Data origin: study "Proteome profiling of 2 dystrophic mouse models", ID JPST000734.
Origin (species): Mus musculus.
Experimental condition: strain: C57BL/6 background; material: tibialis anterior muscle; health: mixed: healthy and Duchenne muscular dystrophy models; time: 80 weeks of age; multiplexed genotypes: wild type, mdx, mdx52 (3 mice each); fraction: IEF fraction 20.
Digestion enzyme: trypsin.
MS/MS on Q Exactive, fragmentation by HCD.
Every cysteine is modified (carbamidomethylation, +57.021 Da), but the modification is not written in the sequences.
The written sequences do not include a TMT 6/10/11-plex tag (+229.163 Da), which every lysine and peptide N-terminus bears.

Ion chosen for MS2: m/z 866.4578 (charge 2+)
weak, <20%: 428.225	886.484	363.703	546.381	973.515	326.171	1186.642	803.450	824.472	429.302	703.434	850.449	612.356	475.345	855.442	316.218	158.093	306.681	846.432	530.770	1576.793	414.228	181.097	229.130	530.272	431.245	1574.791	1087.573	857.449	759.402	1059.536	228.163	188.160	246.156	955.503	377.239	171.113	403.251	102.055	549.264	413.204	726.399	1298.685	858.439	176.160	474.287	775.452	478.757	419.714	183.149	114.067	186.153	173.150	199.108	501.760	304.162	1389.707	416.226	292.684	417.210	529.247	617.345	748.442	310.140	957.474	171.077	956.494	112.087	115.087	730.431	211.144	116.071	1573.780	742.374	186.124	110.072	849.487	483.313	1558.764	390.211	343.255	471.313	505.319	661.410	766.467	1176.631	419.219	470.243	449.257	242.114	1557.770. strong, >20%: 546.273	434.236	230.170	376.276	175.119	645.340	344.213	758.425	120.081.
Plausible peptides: {"NSDVLQSPLDSTAR": "confident"}
Modified residues: only the fixed ones
Chemical formula: C69[13C]4H123N20[15N]O27
Mass error: +0.5 ppm
Share of listed intensity explained: 54%
Bond coverage: 11 of 13
From protein: Procollagen galactosyltransferase 1 (Colgalt1, Q8K297)
Residues: 601-614
Residues the ladder does not order: P8-L9, S11-T12
Marked peaks: 175.119 = y1, 246.156 = y2, 434.236 = y4, 549.264 = y5, 759.402 = y7, 846.432 = y8, 1087.573 = y10, 1186.642 = y11, 344.213 = b1, 431.245 = b2, 546.273 = b3, 645.340 = b4, 758.425 = b5, 886.484 = b6, 973.515 = b7, 1298.685 = b10, 158.093 = y1-NH3, 229.130 = y2-NH3, 416.226 = y4-H2O, 417.210 = y4-NH3, 742.374 = y7-NH3, 529.247 = b3-NH3, 955.503 = b7-H2O, 956.494 = b7-NH3, 316.218 = a1, 403.251 = a2, 617.345 = a4, 730.431 = a5, 857.449 = precursor-H2O 2+, 183.149 = internal-PL-CO, 211.144 = internal-PL, 326.171 = internal-PLD, 413.204 = internal-SPLD, 112.087 = R-NH3 immonium, 230.170 = cleaved tag